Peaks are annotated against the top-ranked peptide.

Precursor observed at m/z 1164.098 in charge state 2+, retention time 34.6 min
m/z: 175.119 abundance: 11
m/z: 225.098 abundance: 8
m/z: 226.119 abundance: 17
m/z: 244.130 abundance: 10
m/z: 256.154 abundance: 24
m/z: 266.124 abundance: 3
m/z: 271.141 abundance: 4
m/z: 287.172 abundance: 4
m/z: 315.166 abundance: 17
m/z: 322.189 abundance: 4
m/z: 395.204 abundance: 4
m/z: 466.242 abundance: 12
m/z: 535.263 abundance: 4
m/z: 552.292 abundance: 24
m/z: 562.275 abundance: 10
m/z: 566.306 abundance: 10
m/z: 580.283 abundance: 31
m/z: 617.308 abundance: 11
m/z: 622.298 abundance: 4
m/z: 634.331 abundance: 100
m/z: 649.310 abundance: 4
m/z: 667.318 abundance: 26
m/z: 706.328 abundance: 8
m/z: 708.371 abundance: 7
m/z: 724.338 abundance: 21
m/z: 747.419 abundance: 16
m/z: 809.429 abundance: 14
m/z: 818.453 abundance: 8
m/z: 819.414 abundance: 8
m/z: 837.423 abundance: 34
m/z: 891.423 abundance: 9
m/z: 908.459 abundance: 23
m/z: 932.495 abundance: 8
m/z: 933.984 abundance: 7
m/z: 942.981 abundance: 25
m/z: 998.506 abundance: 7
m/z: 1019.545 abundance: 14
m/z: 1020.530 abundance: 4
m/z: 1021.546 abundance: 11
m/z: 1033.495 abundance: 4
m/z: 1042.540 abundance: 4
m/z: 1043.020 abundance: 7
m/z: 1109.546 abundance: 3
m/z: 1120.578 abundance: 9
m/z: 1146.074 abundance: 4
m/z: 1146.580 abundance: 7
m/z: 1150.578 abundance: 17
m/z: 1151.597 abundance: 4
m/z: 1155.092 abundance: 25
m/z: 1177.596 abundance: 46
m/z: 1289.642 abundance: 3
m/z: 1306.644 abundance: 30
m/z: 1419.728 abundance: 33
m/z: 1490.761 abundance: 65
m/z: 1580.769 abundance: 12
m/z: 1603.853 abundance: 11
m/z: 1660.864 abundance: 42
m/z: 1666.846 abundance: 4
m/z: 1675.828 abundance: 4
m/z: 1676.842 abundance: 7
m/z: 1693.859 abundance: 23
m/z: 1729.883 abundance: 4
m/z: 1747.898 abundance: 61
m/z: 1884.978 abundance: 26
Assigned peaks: y1 at 175.119, y2 at 322.189, y4 at 466.242, y6 at 634.331, y7 at 747.419, y8 at 818.453, y9 at 932.495, y11 at 1120.578, y12 at 1177.596, y13 at 1306.644, y14 at 1419.728, y15 at 1490.761, y16 at 1603.853, y17 at 1660.864, y18 at 1747.898, y19 at 1884.978, y19^2+ at 942.981, y21^2+ at 1042.540, b3 at 244.130, b4 at 315.166, b6 at 580.283, b7 at 667.318, b8 at 724.338, b9 at 837.423, b10 at 908.459, b11 at 1021.546, b12 at 1150.578, b17 at 1580.769, b18 at 1693.859, y6-NH3 at 617.308, y18-H2O at 1729.883, y19-H2O^2+ at 933.984, y20-NH3^2+ at 998.506, b3-H2O at 226.119, b6-H2O at 562.275, b7-H2O at 649.310, b8-H2O at 706.328, b9-H2O at 819.414, b10-NH3 at 891.423, b18-H2O at 1675.828, b18-NH3 at 1676.842, a4 at 287.172, a6 at 552.292, a9 at 809.429, parent-H2O^2+ at 1155.092, int HS at 225.098, int QH at 266.124, int AAQ at 271.141, int HSGI at 395.204
Best candidate: ATAAQHSGIALEGTSNALPAGSFR (confidence 90%)
Calculated monoisotopic mass: 2326.1666 Da
Intensity explained: 90%
Bond coverage: 18 of 23
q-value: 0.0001
From protein: OmpA domain protein (MXAN_2090, Q1DAK4)
Protein positions: 43-66
Species: Myxococcus xanthus

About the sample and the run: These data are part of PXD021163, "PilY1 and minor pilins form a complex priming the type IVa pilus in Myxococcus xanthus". Organism(s): Myxococcus xanthus DK 1622. Sample details: strain: DK1622 derivative. enzyme=trypsin. The instrument used was Q Exactive.